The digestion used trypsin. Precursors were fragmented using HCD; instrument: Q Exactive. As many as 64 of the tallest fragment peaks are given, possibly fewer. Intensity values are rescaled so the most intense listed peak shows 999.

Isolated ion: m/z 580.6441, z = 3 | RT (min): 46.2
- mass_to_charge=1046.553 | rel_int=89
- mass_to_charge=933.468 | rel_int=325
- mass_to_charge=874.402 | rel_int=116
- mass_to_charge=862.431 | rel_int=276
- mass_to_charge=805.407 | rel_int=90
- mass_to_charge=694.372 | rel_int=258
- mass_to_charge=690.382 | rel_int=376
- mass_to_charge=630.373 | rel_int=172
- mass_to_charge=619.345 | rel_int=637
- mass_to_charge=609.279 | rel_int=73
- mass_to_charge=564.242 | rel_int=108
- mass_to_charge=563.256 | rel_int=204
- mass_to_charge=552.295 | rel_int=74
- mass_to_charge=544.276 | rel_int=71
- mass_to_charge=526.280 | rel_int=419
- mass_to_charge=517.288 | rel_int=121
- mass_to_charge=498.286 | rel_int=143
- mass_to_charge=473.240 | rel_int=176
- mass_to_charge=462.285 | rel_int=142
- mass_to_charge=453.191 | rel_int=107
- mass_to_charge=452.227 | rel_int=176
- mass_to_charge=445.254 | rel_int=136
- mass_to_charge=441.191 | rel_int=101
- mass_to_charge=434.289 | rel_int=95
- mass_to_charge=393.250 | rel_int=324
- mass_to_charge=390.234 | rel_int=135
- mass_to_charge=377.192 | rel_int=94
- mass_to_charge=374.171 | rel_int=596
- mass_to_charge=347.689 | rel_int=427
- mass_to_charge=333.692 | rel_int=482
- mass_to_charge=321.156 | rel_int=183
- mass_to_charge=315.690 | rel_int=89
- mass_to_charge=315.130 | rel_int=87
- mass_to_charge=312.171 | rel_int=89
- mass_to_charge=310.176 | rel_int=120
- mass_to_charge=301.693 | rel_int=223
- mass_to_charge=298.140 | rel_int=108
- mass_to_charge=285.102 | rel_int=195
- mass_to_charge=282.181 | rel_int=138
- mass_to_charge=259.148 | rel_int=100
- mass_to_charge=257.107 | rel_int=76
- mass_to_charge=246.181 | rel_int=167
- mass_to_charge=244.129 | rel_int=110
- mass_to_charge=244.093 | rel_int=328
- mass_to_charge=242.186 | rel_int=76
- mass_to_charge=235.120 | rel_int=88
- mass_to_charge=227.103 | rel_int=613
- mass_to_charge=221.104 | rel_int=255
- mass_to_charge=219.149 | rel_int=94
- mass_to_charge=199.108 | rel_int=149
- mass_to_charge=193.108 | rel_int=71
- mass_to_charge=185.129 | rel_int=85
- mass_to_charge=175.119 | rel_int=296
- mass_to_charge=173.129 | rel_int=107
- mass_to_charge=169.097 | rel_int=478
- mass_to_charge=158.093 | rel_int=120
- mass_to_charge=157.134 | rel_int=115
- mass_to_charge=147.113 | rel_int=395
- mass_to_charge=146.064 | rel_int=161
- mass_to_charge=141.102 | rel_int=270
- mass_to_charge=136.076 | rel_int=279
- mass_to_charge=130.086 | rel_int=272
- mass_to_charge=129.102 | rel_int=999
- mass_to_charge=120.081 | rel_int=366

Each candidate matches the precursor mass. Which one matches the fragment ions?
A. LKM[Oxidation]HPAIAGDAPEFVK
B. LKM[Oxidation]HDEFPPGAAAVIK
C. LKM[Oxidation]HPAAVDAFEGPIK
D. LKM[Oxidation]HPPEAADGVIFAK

The answer is A.

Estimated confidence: high
Interpreted peaks: 129.10 [y1-H2O], 619.35 [y5], 374.17 [PEF internal], 347.69 [b6++], 526.28 [b4], 147.11 [y1], 690.38 [y6], 120.08 [Imm-F], 244.09 [AGD internal], 933.47 [y9], 393.25 [y3], 862.43 [y8], 130.09 [y1-NH3], 694.37 [b6], 473.24 [PEFV internal], 630.37 [b6-CH4SO], 246.18 [y2], 498.29 [a4], 462.29 [b4-CH4SO], 282.18 [PAI internal], 310.18 [y5++], 298.14 [APE internal], 453.19 [M[Oxidation]HPA internal], 805.41 [y7], 1046.55 [y10], 312.17 [b5++], 315.13 [AGDA internal], 242.19 [b2]